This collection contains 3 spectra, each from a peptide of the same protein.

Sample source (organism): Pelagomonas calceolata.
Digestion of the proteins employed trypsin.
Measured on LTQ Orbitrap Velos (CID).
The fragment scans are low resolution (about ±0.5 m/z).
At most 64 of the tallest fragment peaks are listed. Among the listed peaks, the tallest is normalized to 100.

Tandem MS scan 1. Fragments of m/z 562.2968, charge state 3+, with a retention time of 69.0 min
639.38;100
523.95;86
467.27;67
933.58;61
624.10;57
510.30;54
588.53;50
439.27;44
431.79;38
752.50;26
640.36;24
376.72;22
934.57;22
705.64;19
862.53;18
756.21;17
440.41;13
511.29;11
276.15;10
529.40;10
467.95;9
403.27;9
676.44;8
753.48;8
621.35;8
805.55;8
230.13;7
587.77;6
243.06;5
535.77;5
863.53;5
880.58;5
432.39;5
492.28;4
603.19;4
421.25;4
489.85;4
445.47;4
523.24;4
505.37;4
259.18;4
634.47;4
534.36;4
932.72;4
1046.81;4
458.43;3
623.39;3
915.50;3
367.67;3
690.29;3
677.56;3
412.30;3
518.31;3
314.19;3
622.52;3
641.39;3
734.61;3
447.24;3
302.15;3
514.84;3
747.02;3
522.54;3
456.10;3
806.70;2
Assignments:
| m/z | ion |
|---|---|
| 276.15 | y(2) +TR |
| 439.27 | y(3) +Y |
| 510.30 | y(4) +A |
| 639.38 | y(5) +E |
| 752.50 | y(6) +I |
| 376.72 | y(6)^2 |
| 412.30 | y(7)^2 +A |
| 880.58 | y(8) +G |
| 505.37 | y(9)^2 +E |
| 529.40 | b(3) +[TMT6plex]-LAD |
| 676.44 | b(4) +F |
| 805.55 | b(5) +E |
| 862.53 | b(6) +G |
| 431.79 | b(6)^2 |
| 933.58 | b(7) +A |
| 467.27 | b(7)^2 |
| 523.95 | b(8)^2 +I |
| 588.53 | b(9)^2 +E |
| 624.10 | b(10)^2 +A |
| 705.64 | b(11)^2 +Y |
| 756.21 | b(12)^2 +T |
| 259.18 | y(2)-17 |
| 421.25 | y(3)-18 |
| 492.28 | y(4)-18 |
| 621.35 | y(5)-18 |
| 915.50 | b(7)-18 |
| 403.27 | y(7)-18^2 or b(5)^2 |
| 440.41 | y(3) 13C |
| 511.29 | y(4) 13C |
| 622.52 | y(5)-18 13C |
| 640.36 | y(5) 13C |
| 677.56 | b(4) 13C |
| 753.48 | y(6) 13C |
| 806.70 | b(5) 13C |
| 934.57 | b(7) 13C |
First choice: [TMT6plex]-LADFEGAIEAYTR (confidence 99%)

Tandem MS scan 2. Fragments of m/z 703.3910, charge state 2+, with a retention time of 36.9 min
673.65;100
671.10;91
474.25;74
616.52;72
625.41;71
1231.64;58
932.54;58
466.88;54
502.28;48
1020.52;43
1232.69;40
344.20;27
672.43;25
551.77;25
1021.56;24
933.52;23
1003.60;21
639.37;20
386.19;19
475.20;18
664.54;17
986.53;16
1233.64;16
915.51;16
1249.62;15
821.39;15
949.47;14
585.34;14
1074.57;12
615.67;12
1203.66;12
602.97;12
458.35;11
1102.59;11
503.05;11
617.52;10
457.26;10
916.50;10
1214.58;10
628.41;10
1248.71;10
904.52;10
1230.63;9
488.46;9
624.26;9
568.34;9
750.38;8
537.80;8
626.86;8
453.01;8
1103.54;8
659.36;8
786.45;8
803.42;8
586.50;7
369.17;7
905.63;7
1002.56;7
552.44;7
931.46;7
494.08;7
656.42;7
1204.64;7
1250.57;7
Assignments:
| m/z | ion |
|---|---|
| 474.25 | y(4) |
| 750.38 | y(6) +FE |
| 821.39 | y(7) +A |
| 949.47 | y(8) +Q |
| 1020.52 | y(9) +A |
| 457.26 | b(2) +[TMT6plex]-RA |
| 585.34 | b(3) +Q |
| 656.42 | b(4) +A |
| 932.54 | b(6) +FE |
| 466.88 | b(6)^2 |
| 1003.60 | b(7) +A |
| 502.28 | b(7)^2 |
| 1102.59 | b(8) +V |
| 551.77 | b(8)^2 |
| 1231.64 | b(9) +E |
| 616.52 | b(9)^2 |
| 931.46 | y(8)-18 |
| 1002.56 | y(9)-18 |
| 568.34 | b(3)-17 |
| 639.37 | b(4)-17 |
| 786.45 | b(5)-17 |
| 915.51 | b(6)-17 |
| 986.53 | b(7)-17 |
| 1214.58 | b(9)-17 |
| 628.41 | a(4) |
| 904.52 | a(6) |
| 1203.66 | a(9) |
| 386.19 | b(1) or y(3)-17 |
| 475.20 | y(4) 13C |
| 916.50 | b(6)-17 13C |
| 933.52 | b(6) 13C |
| 1021.56 | y(9) 13C |
| 1103.54 | b(8) 13C |
| 1232.69 | b(9) 13C |
First choice: [TMT6plex]-RAQAFEAVER (confidence 99%)

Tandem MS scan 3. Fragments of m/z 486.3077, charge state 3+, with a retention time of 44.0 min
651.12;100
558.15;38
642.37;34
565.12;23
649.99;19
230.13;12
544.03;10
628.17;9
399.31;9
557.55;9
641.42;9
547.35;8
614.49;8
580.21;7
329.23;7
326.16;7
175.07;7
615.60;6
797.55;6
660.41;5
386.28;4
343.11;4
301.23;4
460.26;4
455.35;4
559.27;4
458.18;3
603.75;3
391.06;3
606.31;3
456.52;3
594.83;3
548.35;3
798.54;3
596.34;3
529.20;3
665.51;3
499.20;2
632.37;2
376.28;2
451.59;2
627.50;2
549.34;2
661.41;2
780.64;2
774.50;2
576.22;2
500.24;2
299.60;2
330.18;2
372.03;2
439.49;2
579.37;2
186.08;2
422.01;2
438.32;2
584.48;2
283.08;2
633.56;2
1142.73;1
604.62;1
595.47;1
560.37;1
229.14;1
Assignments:
| m/z | ion |
|---|---|
| 175.07 | y(1) +R |
| 343.11 | y(3) +PA |
| 797.55 | y(5) +PK[TMT6plex] |
| 399.31 | y(5)^2 |
| 565.12 | y(8)^2 +MSL |
| 329.23 | b(1) +[TMT6plex]-V |
| 460.26 | b(2) +M |
| 547.35 | b(3) +S |
| 660.41 | b(4) +L |
| 558.15 | b(6)^2 +PK[TMT6plex] |
| 606.31 | b(7)^2 +P |
| 642.37 | b(8)^2 +A |
| 326.16 | y(3)-17 |
| 529.20 | b(3)-18 |
| 301.23 | a(1) |
| 548.35 | b(3) 13C |
| 661.41 | b(4) 13C |
| 798.54 | y(5) 13C |
First choice: [TMT6plex]-VMSLPK[TMT6plex]PAR (confidence 99%)

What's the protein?
Uncharacterized protein (PECAL_4P08360, A0A8J2SSQ9).

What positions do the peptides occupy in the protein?
VMSLPKPAR (141-149), LADFEGAIEAYTR (160-172), RAQAFEAVER (226-235).

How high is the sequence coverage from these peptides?
32/330 residues (10%).